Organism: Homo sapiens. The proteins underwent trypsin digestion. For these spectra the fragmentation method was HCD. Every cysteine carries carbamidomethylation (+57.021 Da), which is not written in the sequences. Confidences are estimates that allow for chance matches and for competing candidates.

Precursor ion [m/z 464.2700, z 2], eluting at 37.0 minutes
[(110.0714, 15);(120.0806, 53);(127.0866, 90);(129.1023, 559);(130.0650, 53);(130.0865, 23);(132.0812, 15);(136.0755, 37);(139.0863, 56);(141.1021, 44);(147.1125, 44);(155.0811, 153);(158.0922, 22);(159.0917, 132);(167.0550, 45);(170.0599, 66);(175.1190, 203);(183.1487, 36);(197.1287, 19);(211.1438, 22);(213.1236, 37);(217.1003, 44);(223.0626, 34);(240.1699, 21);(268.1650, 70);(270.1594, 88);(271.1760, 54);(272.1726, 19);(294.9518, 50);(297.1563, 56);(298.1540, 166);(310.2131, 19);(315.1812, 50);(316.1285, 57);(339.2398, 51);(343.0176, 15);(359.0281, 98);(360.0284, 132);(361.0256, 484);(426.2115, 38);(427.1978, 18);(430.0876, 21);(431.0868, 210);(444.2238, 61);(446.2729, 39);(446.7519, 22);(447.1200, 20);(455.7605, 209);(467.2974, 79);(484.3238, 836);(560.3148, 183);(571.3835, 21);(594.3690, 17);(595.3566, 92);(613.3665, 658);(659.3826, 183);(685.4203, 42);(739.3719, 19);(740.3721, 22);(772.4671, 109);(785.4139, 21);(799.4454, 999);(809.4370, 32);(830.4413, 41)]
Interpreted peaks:
y1-NH3+	158.09
immonium W	159.09
y1+	175.12
internal-PV	197.13
y2-NH3+	271.18
b2-NH3+	298.15
internal-PVL	310.21
b2+	315.18
internal-WE	316.13
b3-H2O+	426.21
b3-NH3+	427.20
b3+	444.22
precursor-NH3++	455.76
y4-NH3+	467.30
y4+	484.32
y5-H2O+	595.36
y5+	613.37
y6+	799.45
Interpretation: KWEPVLR (90%)
Cleavages seen: 4 of 6
From protein: Disrupted in schizophrenia 1 protein (DISC1, Q9NRI5)
Organism: Homo sapiens
Observed mass: 926.525 Da
Residues whose order the peaks leave open: P4-L6